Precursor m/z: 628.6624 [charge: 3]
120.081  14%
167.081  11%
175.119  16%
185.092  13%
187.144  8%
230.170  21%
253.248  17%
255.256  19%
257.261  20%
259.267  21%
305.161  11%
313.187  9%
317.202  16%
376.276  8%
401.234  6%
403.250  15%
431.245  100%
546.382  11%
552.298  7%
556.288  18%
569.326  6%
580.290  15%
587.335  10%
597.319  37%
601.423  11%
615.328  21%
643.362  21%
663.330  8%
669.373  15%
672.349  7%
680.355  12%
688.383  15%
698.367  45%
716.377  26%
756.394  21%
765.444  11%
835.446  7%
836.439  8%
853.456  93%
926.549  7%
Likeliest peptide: (tmt)-SNPSTLSDPSLSFFR
Conf.: very strong, 99%
Lower-ranked matches: nothing close
Modifications: a TMT 6/10/11-plex tag on the N-terminus; Theoretical neutral mass: 1882.9628 Da; Matched intensity: 67%; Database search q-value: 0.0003; Neutral mass: 1882.965 Da
Fragment matches:
175.119,y1
556.288,y4
669.373,y5
853.456,y7
317.202,b1
431.245,b2
615.328,b4
716.377,b5
305.161,y2-NH3
835.446,y7-H2O
597.319,b4-H2O
698.367,b5-H2O
403.250,a2
587.335,a4
688.383,a5
167.081,internal-PS-H2O
185.092,internal-PS
120.081,imm. F
230.170,tag ion

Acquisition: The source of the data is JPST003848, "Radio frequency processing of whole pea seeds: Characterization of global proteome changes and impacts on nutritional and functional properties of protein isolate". The sample was prepared from Lathyrus oleraceus subsp. oleraceus. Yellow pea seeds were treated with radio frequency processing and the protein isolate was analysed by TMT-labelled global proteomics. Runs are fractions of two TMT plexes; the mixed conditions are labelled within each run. Recorded for this sample: material: seed protein isolate. The peptides come from proteins digested with trypsin. Mass spectrometer: Q Exactive.